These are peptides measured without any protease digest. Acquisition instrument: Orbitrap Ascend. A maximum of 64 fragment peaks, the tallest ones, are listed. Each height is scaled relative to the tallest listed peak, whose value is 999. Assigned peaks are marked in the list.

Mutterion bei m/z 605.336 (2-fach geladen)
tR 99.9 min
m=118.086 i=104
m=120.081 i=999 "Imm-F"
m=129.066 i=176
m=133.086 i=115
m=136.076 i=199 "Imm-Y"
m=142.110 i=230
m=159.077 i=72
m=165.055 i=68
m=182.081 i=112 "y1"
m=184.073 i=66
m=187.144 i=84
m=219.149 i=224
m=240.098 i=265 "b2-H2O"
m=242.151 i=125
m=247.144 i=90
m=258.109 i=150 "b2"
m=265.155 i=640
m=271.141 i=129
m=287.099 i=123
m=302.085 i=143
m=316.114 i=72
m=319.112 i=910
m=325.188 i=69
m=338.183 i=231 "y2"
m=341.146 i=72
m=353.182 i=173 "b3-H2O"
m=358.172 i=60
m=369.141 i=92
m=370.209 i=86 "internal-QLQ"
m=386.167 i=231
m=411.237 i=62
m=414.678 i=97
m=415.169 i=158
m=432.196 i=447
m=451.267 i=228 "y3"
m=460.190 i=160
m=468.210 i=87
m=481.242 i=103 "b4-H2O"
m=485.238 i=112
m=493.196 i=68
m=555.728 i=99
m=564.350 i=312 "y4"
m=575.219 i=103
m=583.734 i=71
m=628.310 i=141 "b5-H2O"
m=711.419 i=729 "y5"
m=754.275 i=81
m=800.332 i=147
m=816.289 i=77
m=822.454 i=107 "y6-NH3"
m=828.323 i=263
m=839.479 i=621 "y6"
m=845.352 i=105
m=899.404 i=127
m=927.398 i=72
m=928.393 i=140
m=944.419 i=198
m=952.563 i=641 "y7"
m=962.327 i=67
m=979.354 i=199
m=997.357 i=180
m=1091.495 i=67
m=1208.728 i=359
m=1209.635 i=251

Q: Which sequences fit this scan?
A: EQLQFLIRY [firm]

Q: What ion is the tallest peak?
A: The m/z 120.081 peak is Imm-F, meaning the immonium ion of phenylalanine.

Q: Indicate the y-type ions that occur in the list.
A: y1, y2, y3, y4, y5, y6 and y7.